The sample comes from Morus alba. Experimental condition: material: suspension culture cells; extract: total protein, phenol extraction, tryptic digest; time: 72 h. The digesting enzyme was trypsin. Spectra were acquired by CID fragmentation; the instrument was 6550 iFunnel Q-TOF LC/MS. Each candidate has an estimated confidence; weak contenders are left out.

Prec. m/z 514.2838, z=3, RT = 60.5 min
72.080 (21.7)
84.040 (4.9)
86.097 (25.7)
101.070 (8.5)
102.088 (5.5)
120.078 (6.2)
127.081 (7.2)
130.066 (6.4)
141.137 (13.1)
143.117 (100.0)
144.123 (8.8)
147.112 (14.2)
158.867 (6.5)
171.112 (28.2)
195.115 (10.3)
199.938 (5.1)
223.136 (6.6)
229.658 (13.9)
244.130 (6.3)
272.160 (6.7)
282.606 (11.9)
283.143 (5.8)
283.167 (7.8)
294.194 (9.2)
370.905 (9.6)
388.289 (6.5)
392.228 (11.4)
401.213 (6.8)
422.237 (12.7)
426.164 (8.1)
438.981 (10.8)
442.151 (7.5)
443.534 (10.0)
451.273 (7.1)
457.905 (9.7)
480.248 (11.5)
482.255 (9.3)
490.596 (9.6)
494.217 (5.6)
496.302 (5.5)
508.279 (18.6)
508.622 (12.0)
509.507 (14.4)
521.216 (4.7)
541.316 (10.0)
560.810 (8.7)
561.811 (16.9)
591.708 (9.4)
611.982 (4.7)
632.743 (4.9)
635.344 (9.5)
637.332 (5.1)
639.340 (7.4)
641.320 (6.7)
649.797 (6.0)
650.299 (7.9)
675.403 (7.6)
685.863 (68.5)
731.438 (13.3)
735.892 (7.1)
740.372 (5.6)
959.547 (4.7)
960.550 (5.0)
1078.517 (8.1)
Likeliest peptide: AVTFYDLGSAAGLKK, 0.99
Mods: none; Monoisotopic mass: 1539.8297 Da; Matched intensity: 50%; Precursor neutral mass: 1539.830 Da; Order not shown by the fragments: A1-V2, D6-L7, G8-S9, A10-G12, L13-K14
Assigned peaks: 147.112 -> y1, 388.289 -> y3, 294.194 -> y6++, 731.438 -> y8, 959.547 -> y10, 561.811 -> y11++, 635.344 -> y12++, 685.863 -> y13++, 171.112 -> b2, 272.160 -> b3, 401.213 -> b4-H2O, 1078.517 -> b11-H2O, 143.117 -> a2, 508.279 -> precursor-H2O+++, 426.164 -> FYD internal, 72.080 -> imm. V, 86.097 -> imm. L/I, 120.078 -> imm. F, 960.550 -> y10 isotope